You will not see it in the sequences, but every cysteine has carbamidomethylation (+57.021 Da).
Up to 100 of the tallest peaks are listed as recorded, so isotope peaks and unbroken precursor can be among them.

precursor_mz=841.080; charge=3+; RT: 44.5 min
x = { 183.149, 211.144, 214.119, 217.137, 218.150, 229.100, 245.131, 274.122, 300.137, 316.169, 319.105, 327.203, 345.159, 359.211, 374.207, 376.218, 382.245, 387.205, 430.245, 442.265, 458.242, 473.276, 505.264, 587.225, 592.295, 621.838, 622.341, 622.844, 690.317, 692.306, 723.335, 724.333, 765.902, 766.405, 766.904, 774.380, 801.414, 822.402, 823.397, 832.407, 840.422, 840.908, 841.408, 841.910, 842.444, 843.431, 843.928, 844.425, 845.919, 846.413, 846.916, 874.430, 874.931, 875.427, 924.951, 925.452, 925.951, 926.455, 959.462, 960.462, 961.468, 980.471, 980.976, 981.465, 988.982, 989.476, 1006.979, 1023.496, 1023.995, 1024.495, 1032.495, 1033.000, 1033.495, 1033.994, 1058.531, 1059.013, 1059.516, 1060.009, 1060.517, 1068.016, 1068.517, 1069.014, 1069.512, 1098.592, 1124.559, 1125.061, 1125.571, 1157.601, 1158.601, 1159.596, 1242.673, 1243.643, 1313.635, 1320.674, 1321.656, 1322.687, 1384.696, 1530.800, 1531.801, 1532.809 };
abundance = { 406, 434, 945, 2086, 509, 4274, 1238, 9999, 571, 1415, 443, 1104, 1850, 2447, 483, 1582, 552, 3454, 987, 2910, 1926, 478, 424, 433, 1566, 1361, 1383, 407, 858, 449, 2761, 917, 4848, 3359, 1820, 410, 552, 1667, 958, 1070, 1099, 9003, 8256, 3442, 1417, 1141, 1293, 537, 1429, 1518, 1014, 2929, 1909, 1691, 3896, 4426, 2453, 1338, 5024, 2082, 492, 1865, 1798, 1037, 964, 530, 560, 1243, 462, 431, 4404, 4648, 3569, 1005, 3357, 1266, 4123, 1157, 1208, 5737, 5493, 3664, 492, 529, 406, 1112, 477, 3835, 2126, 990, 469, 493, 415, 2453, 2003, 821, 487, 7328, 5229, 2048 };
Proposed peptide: AAMIASQTGCPLYVVHVMSESAAK
Chance of being right: 99%
Modifications: only the fixed ones
Molecular formula: C108H177N29O34S3
Monoisotopic mass: 2520.2175 Da
Matched intensity: 69%
Cleavages seen: 18 of 23
Source protein: dihydropyrimidinase (NEZAVI_LOCUS15669, A0A9P0MZF7)
Residues: 242-265
Protein's organism: Nezara viridula
Precursor neutral mass: 2520.218 Da
Residues whose order the peaks leave open: A1-M3, P11-L12, S21-A22, A23-K24
Ion assignments: 183.149 (int PL-CO) | 211.144 (int PL) | 217.137 (int MI-CO) | 218.150 (y2) | 245.131 (int MI) | 274.122 (b3) | 316.169 (int AMI) | 319.105 (int TGC) | 359.211 (a4) | 374.207 (int PLY) | 376.218 (y4) | 387.205 (b4) | 430.245 (a5) | 458.242 (b5) | 473.276 (int PLYV) | 505.264 (y5) | 592.295 (y6) | 723.335 (y7) | 724.333 (y7 isotope) | 765.902 (y14^2) | 766.405 (y14^2 isotope) | 766.904 (y14^2 2nd isotope) | 774.380 (b8) | 822.402 (y8) | 845.919 (y15^2) | 874.430 (y16^2) | 874.931 (y16^2 isotope) | 875.427 (y16^2 2nd isotope) | 924.951 (y17^2) | 925.452 (y17^2 isotope) | 925.951 (y17^2 2nd isotope) | 926.455 (y17^2 3rd isotope) | 959.462 (y9) | 960.462 (y9 isotope) | 961.468 (y9 2nd isotope) | 980.471 (y18-NH3^2) | 980.976 (y18-NH3^2 isotope) | 988.982 (y18^2) | 989.476 (y18^2 isotope) | 1023.496 (y19-H2O^2) | 1023.995 (y19-H2O^2 isotope) | 1024.495 (y19-H2O^2 2nd isotope) | 1032.495 (y19^2) | 1033.000 (y19^2 isotope) | 1033.495 (y19^2 2nd isotope) | 1033.994 (y19^2 3rd isotope) | 1058.531 (y10) | 1059.013 (y20-H2O^2) | 1068.016 (y20^2) | 1068.517 (y20^2 isotope) | 1069.014 (y20^2 2nd isotope) | 1069.512 (y20^2 3rd isotope) | 1124.559 (y21^2) | 1157.601 (y11) | 1158.601 (y11 isotope) | 1159.596 (y11 2nd isotope) | 1320.674 (y12) | 1530.800 (y14) | 1531.801 (y14 isotope) | 1532.809 (y14 2nd isotope)

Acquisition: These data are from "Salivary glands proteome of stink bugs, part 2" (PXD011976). The sample is from Nezara viridula. Sample details: material: salivary glands; sex and stage: mature female; extract: soluble protein extract, trypsin digest. Digestion: trypsin. MS used: Q Exactive Plus.